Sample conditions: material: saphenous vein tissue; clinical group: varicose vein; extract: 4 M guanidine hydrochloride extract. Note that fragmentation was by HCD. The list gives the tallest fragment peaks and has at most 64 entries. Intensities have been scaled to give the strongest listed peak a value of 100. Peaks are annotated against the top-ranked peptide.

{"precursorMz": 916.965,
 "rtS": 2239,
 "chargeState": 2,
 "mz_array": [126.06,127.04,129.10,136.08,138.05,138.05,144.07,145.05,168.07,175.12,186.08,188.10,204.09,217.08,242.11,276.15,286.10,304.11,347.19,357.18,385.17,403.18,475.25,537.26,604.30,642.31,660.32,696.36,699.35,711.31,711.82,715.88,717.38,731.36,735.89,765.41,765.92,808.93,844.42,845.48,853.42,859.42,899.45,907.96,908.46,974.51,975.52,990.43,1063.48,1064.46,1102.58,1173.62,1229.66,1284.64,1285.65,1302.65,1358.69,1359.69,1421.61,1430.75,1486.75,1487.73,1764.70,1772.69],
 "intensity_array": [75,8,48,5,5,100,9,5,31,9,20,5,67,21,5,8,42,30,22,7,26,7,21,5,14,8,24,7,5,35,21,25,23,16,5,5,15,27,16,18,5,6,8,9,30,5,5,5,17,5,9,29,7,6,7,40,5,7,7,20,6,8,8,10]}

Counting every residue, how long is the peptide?
16 residues.

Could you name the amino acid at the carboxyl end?
K = lysine.

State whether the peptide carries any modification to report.
No.

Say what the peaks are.
y2 = 276.15, y3 = 347.19, y4 = 475.25, y5 = 604.30, y6 = 717.38, y7 = 845.48, y8 = 974.51, y9 = 1102.58, y10 = 1173.62, y11 = 1302.65, y12 = 1430.75, y12^2+ = 715.88, y13^2+ = 765.41, y14^2+ = 808.93, b2 = 217.08, b3 = 304.11, b4 = 403.18, b6 = 660.32, b7 = 731.36, b8 = 859.42, b11 = 1229.66, b12 = 1358.69, b13 = 1486.75, y1-H2O = 129.10, y6-H2O = 699.35, y11-H2O = 1284.64, b3-H2O = 286.10, b4-H2O = 385.17, b6-H2O = 642.31, precursor-H2O^2+ = 907.96, precursor-NH3^2+ = 908.46, y8 isotope = 975.52, b12 isotope = 1359.69

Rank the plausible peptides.
SESVKEAQEKLEQAEK (confident)

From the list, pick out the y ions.
y2, y3, y4, y5, y6, y7, y8, y9, y10, y11, y12, y13 and y14.

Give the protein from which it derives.
Tropomyosin beta chain (TPM2, P07951), residues 61 to 76.